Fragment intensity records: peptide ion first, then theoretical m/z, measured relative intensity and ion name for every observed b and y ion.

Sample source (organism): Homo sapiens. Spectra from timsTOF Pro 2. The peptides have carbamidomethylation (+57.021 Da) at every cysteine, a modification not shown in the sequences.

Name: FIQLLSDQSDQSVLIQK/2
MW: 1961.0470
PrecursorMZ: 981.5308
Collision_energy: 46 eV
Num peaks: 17
388.255 855 y3
389.218 890 b3
501.340 794 y4
502.302 917 b4
600.408 999 y5
615.386 643 b5
687.440 438 y6
815.499 547 y7
817.445 581 b7
945.504 568 b8
1017.557 500 y9
1145.616 766 y10
1260.643 493 y11
1347.675 349 y12
1460.759 876 y13
1461.722 568 b13
1574.806 637 b14

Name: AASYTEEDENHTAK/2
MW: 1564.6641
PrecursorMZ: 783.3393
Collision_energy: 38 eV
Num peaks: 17
230.114 637 b3
393.177 850 b4
456.257 551 y4
570.299 763 y5
623.267 477 b6
699.342 999 y6
752.310 178 b7
814.369 517 y7
867.337 494 b8
943.412 591 y8
996.379 385 b9
1072.454 539 y9
1110.422 632 b10
1173.502 614 y10
1336.565 769 y11
1419.566 396 b13
1423.597 500 y12

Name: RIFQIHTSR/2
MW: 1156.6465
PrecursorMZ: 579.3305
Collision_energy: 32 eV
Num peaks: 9
363.199 170 y3
417.261 574 b3
545.319 567 b4
658.404 468 b5
741.400 999 y6
795.462 694 b6
888.469 489 y7
983.542 517 b8
1001.553 319 y8

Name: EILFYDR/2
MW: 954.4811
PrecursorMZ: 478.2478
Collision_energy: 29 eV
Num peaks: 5
290.146 214 y2
453.209 255 y3
600.278 623 y4
713.362 999 y5
826.446 185 y6

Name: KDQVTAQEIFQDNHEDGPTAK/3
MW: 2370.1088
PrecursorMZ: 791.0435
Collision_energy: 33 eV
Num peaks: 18
471.256 999 b4
473.272 908 y5
484.725 885 y9(2+)
542.239 685 y10(2+)
572.304 611 b5
606.268 885 y11(2+)
643.341 422 b6
717.341 468 y7
771.400 154 b7
827.895 445 b14(2+)
854.400 491 y8
892.416 571 b15(2+)
949.929 634 b16(2+)
950.937 719 y17(2+)
1013.526 645 b9
1077.490 822 b19(2+)
1113.009 434 b20(2+)
1122.014 622 y20(2+)

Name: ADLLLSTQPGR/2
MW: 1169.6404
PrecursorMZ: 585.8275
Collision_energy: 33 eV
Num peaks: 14
300.155 527 b3
329.193 152 y3
413.239 593 b4
457.252 348 y4
526.324 212 b5
558.299 483 y5
613.356 475 b6
645.331 999 y6
714.403 240 b7
758.416 875 y7
842.462 235 b8
871.500 268 y8
984.584 323 y9
1099.611 83 y10

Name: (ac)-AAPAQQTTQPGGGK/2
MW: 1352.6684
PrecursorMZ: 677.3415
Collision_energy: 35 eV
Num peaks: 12
415.230 999 y5
481.241 374 b5
543.289 447 y6
609.299 590 b6
644.336 461 y7
710.347 444 b7
745.384 685 y8
873.442 465 y9
1001.501 384 y10
1072.538 367 y11
1169.591 220 y12
1240.628 377 y13

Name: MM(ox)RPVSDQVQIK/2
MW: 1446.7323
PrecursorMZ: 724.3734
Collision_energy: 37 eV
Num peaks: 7
260.197 999 y2
435.184 795 b3
487.324 643 y4
817.441 772 y7
961.423 848 b8
1060.491 613 b9
1188.550 726 b10